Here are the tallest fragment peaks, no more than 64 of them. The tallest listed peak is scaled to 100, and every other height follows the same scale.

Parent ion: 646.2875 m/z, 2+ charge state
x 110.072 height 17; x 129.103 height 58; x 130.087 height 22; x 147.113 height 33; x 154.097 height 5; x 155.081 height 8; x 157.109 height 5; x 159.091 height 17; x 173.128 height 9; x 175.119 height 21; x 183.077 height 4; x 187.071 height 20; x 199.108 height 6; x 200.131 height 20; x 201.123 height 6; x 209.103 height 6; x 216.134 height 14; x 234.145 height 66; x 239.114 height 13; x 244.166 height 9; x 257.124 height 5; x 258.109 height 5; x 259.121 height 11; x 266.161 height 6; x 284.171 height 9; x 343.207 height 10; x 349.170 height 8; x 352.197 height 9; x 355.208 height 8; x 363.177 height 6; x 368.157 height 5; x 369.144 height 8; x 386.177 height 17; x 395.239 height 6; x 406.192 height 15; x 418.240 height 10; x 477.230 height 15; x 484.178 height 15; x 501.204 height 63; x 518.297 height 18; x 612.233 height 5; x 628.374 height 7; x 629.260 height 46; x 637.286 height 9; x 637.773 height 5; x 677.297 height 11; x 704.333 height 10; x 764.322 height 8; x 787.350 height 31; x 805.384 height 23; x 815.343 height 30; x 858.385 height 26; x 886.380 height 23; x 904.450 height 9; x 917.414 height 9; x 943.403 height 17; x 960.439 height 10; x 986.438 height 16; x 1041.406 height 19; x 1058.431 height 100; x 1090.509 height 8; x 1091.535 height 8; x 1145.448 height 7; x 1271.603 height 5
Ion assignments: {"147.113": "y1", "234.145": "y2", "349.170": "y3", "406.192": "y4", "477.230": "y5", "386.177": "b3", "501.204": "b4", "629.260": "b5", "815.343": "b6", "886.380": "b7", "943.403": "b8", "1058.431": "b9", "1145.448": "b10", "129.103": "y1-H2O", "130.087": "y1-NH3", "216.134": "y2-H2O", "484.178": "b4-NH3", "612.233": "b5-NH3", "1041.406": "b9-NH3", "787.350": "a6", "858.385": "a7", "637.286": "precursor-H2O++", "637.773": "precursor-NH3++", "159.091": "imm. W"}
Putative IDs: {"RNDDQWAGDSK": "99%"}
Molecular formula: C52H78N18O21 | Bond coverage: 8 of 10 | Species: Apis mellifera | Measured neutral mass: 1290.560 Da
Likely also present: QAGEVTYADAHK [z=2] - b3 257.124, y2 284.171, y3 355.208, y6 704.333, y7 805.384, y8 904.450, y10 1090.509

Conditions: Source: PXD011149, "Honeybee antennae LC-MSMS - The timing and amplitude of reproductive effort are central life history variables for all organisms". Sample source (organism): Apis mellifera. Enzyme used for proteolysis: trypsin. Measurements were performed with Q Exactive as the instrument.